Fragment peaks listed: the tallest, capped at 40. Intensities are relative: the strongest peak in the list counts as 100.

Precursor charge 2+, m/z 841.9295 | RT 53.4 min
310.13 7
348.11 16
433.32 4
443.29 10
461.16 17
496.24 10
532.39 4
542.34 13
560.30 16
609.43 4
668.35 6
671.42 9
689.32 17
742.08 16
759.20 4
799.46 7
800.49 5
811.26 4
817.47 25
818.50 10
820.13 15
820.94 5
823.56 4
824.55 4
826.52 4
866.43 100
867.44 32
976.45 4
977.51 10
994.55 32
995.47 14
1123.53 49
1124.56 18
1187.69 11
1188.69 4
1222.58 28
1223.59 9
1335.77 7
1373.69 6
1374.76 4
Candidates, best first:
1. SLFIVEQPC(+57.02)LGEYK, firm
Calculated mass: 1681.8385 Da
Error: +3.5 ppm
Backbone bonds with an ion: 9 of 13
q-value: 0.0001
Protein: Uncharacterized protein (Tb10.26.0430, Q389J3)
Species: Trypanosoma brucei
Neutral mass: 1681.844 Da
Residues the ladder does not order: S1-L2, P8-C9, G11-E12, Y13-K14
Peak labels:
- 310.13: y2
- 348.11: b3
- 433.32: a4
- 443.29: b4-H2O
- 461.16: b4
- 496.24: y4
- 532.39: a5
- 542.34: b5-H2O
- 560.30: b5
- 609.43: y5
- 668.35: y11^2+
- 671.42: b6-H2O
- 689.32: b6
- 742.08: y12^2+
- 799.46: b7-H2O
- 817.47: b7
- 818.50: b7 iso1
- 866.43: y7
- 867.44: y7 iso1
- 976.45: y8-H2O
- 977.51: y8-NH3
- 994.55: y8
- 995.47: y8 iso1
- 1123.53: y9
- 1124.56: y9 iso1
- 1187.69: b10
- 1188.69: b10 iso1
- 1222.58: y10
- 1223.59: y10 iso1
- 1335.77: y11
- 1373.69: b12
- 1374.76: b12 iso1

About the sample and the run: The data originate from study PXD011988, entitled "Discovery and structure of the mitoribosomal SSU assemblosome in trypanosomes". Taxon: Trypanosoma brucei brucei TREU927. Digestion of the proteins employed trypsin. For these measurements the instrument was LTQ Orbitrap Elite. Fragments were measured at unit resolution, so match them within 0.5 m/z.